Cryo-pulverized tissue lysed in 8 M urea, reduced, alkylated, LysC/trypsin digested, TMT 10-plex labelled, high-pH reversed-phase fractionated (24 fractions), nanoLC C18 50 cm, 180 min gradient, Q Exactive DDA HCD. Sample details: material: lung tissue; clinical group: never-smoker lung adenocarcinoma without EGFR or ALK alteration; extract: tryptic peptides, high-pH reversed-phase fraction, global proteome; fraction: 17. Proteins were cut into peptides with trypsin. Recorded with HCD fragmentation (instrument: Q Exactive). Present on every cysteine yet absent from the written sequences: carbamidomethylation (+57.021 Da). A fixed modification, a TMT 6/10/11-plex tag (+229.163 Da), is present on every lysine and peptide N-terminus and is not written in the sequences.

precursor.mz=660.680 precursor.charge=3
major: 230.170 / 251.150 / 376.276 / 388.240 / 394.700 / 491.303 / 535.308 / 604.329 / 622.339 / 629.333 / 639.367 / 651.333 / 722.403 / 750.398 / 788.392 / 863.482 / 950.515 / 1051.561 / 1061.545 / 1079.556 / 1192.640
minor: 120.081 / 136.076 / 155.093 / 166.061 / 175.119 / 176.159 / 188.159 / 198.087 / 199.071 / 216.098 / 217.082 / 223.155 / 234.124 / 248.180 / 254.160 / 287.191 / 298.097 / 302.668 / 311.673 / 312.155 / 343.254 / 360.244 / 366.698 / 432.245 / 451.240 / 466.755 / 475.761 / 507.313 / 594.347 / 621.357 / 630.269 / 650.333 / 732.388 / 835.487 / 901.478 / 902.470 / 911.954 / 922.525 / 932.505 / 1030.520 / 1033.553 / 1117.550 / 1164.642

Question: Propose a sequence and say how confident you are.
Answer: GTFSQLSELHCDK
P(correct): 99%

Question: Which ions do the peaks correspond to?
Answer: [(376.276, "y1"), (491.303, "y2"), (651.333, "y3"), (788.392, "y4"), (394.700, "y4²⁺"), (901.478, "y5"), (451.240, "y5²⁺"), (1030.520, "y6"), (1117.550, "y7"), (287.191, "b1"), (388.240, "b2"), (535.308, "b3"), (622.339, "b4"), (750.398, "b5"), (863.482, "b6"), (950.515, "b7"), (1079.556, "b8"), (1192.640, "b9"), (604.329, "b4-H2O"), (732.388, "b5-H2O"), (932.505, "b7-H2O"), (1061.545, "b8-H2O"), (360.244, "a2"), (507.313, "a3"), (594.347, "a4"), (722.403, "a5"), (835.487, "a6"), (922.525, "a7"), (1051.561, "a8"), (1164.642, "a9"), (198.087, "int. SQ-H2O"), (199.071, "int. SE-H2O"), (216.098, "int. SQ"), (217.082, "int. SE"), (223.155, "int. LH-CO"), (251.150, "int. LH"), (298.097, "int. HC"), (120.081, "F immonium"), (230.170, "intact tag")]

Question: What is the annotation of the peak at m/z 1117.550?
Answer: At m/z 1117.550 the ion is y7, which denotes the last 7 residues (SELHCDK), charge 1+.

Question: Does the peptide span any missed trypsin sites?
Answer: No, none.

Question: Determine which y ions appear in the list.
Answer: y1, y2, y3, y4, y5, y6 and y7.

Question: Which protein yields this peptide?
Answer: Hemoglobin subunit delta (HBD, P02042), residues 84 to 96.